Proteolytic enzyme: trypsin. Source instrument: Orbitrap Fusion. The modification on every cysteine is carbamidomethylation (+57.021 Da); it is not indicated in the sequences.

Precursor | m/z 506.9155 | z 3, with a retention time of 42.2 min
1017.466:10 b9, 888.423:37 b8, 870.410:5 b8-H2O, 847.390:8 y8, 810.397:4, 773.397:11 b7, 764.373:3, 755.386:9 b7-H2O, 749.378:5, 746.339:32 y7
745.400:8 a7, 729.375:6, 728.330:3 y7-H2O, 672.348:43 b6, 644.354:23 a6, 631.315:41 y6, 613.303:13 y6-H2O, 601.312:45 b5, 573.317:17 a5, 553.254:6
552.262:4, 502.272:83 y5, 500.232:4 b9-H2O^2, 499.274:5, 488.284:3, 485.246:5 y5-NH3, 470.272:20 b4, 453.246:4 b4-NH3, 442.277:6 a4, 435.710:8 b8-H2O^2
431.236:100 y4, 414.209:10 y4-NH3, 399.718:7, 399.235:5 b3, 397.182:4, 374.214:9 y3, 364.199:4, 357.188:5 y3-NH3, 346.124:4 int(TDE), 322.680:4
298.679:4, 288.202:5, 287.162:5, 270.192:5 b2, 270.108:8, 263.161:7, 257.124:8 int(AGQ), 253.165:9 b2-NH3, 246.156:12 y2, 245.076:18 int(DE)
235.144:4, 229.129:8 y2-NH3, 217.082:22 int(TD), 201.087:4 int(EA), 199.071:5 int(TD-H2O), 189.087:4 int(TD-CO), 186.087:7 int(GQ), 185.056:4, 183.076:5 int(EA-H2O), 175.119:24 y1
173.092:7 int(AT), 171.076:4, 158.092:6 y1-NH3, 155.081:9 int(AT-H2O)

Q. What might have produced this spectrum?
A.
- LREAMATDEAGQAR, 99%

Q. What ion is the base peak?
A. The peak at m/z 431.236 is the ion y4, which here means the last 4 residues (GQAR), charge 1+.